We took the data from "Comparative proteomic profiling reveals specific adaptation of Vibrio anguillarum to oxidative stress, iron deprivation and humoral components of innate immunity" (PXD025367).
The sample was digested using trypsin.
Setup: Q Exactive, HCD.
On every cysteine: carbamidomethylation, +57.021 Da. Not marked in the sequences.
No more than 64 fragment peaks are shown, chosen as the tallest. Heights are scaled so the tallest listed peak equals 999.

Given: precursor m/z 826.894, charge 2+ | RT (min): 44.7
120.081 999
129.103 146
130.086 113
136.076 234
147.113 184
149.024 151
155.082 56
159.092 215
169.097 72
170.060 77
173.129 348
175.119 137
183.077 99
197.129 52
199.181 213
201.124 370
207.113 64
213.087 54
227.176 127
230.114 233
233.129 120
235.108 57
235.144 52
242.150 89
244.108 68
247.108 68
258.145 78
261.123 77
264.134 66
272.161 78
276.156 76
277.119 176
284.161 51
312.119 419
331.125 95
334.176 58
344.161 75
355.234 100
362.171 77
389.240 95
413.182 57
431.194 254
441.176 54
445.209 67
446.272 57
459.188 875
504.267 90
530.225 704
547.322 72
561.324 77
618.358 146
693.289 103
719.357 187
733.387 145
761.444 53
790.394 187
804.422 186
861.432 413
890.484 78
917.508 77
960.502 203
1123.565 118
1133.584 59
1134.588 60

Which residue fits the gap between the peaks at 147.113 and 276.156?
The spacing comes out at 129.043. That corresponds to glutamate (E), residue mass 129.043.

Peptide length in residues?
15 amino acid residues.

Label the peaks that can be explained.
147.113 (y1 +K), 276.156 (y2 +E), 389.240 (y3 +L), 504.267 (y4 +D), 719.357 (y6 +SQ), 790.394 (y7 +A), 861.432 (y8 +A), 960.502 (y9 +V), 1123.565 (y10 +Y), 183.077 (b2 +[Gln->pyro-Glu]-QA), 312.119 (b3 +E), 459.188 (b4 +F), 530.225 (b5 +A), 693.289 (b6 +Y), 129.103 (y1-H2O), 130.086 (y1-NH3), 258.145 (y2-H2O), 441.176 (b4-H2O), 155.082 (a2), 431.194 (a4), 207.113 (AY-CO internal), 230.114 (AAS internal), 235.108 (AY internal), 242.150 (VAA internal), 277.119 (EF internal), 331.125 (SQD internal), 334.176 (AYV internal), 120.081 (imm. F), 136.076 (imm. Y)

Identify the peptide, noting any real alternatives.
#1 [Gln->pyro-Glu]-QAEFAYVAASQDLEK	99%
Probable second peptide in the scan: LLQYGWETVTEALK, 2+, precursor 825.94. Ions: 227.176 (b2), 355.234 (b3), 561.324 (y5), 761.444 (y7), 890.484 (y8), 1133.584 (y10)